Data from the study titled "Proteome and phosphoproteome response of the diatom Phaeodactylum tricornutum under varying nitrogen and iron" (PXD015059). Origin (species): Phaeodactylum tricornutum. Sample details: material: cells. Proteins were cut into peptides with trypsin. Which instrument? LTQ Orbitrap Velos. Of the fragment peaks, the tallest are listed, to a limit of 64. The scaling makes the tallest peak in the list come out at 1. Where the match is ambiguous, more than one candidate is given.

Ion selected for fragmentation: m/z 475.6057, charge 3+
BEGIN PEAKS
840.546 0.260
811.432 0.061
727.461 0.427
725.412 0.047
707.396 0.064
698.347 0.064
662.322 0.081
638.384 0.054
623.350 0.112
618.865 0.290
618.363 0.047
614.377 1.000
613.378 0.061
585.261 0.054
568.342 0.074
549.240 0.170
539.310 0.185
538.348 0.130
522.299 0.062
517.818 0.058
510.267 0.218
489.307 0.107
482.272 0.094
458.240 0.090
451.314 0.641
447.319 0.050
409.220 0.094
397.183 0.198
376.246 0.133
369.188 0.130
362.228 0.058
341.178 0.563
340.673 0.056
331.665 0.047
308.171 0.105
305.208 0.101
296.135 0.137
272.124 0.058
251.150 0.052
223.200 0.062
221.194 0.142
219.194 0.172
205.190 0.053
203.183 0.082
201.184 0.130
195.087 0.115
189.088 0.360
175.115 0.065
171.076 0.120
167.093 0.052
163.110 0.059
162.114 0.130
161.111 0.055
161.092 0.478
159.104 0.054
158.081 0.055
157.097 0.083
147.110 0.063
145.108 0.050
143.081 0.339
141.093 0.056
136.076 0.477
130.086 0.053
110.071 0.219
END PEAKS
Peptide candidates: {"STTTGHLIYK[iTRAQ8plex]": "99%"}
Formula: C57[13C]7H105N16[15N]O19 | Calculated mass: 1423.7978 Da | Matched intensity: 57% | Backbone bonds with an ion: 8 of 9 | Protein's organism: Phaeodactylum tricornutum | Observed mass: 1423.795 Da | Stretches of unproven order: S1-T2
Fragment annotation: immonium H at 110.071; immonium Y at 136.076; a2 at 161.092; internal GH-CO at 167.093; b2-H2O at 171.076; b2 at 189.088; internal GH at 195.087; internal HL at 251.150; b3-H2O at 272.124; internal TGH at 296.135; internal GHL at 308.171; b7-H2O 2+ at 340.673; internal TTGH at 397.183; internal TGHL at 409.220; y1 at 451.314; y5 2+ at 489.307; y6 2+ at 517.818; y7 2+ at 568.342; b6 at 585.261; y2 at 614.377; y8 2+ at 618.865; b7 at 698.347; y3 at 727.461; b8 at 811.432; y4 at 840.546